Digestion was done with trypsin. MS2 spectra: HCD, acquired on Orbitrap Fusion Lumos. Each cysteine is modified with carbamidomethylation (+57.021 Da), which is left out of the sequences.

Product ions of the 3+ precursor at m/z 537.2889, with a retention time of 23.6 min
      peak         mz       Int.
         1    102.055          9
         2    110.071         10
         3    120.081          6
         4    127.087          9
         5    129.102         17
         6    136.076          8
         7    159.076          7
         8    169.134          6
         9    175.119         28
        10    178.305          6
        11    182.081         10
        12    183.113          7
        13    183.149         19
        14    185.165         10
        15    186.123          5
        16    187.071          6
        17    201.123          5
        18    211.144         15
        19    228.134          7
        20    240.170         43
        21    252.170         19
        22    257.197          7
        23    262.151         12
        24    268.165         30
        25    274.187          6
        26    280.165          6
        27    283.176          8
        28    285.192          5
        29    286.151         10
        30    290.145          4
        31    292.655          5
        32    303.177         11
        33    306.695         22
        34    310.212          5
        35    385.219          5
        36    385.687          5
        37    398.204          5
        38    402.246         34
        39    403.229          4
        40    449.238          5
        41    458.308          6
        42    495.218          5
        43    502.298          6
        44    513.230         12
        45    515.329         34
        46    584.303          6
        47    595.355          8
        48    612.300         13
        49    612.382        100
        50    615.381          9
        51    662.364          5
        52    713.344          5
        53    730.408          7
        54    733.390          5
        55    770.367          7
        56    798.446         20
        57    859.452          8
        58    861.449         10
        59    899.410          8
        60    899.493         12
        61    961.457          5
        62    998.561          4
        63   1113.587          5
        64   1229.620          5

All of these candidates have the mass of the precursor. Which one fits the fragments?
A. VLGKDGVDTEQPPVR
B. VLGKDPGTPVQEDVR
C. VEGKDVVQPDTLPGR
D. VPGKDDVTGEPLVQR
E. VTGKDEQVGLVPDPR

Answer: D

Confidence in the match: firm
Peak assignments: {"y_5": 612.382, "y_4": 515.329, "y_3": 402.246, "y_1": 175.119, "y_5²⁺": 306.695, "y_7": 798.446, "internal PL-CO": 183.149, "internal PL": 211.144, "b_6": 612.300, "y_8": 899.493, "internal PGKDD": 513.230, "y_2": 303.177, "y_2-NH3": 286.151, "imm E": 102.055, "y_5-NH3": 595.355, "internal PGK": 283.176, "b_4-NH3²⁺": 183.113, "internal VQ": 228.134, "internal TG": 159.076, "internal GE": 187.071, "a_2": 169.134, "a_6": 584.303, "internal PGKD": 398.204, "internal GK": 186.123, "y_10": 1113.587, "internal PLV": 310.212, "internal VT": 201.123, "y_3-NH3": 385.219, "y_9": 998.561}